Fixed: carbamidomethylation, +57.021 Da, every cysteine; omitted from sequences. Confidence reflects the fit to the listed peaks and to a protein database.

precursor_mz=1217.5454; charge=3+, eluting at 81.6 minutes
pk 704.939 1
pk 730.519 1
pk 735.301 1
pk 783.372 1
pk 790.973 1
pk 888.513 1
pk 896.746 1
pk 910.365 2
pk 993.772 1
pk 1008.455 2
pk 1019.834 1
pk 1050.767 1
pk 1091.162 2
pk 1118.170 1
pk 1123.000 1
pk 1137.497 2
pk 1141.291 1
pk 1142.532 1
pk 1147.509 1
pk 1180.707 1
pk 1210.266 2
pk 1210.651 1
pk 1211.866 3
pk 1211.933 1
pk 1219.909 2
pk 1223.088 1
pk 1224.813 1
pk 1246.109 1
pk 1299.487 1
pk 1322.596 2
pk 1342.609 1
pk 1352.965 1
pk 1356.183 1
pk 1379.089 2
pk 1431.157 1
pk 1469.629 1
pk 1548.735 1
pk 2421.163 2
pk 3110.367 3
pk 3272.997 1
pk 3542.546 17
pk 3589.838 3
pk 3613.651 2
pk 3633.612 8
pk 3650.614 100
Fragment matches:
m/z 735.301: y13^2
m/z 1008.455: y9
m/z 1137.497: y10
m/z 1211.866: parent-NH3^3
m/z 1469.629: y13
m/z 3650.614: parent
Likeliest peptide: AETYFVALDDTGHVINSGYQTCAEYDTDPQAAK, probability 60%
Neutral mass: 3649.614 Da

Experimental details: Species sampled: Escherichia coli. For digestion, trypsin was used. Mass spectrometer used: timsTOF Pro.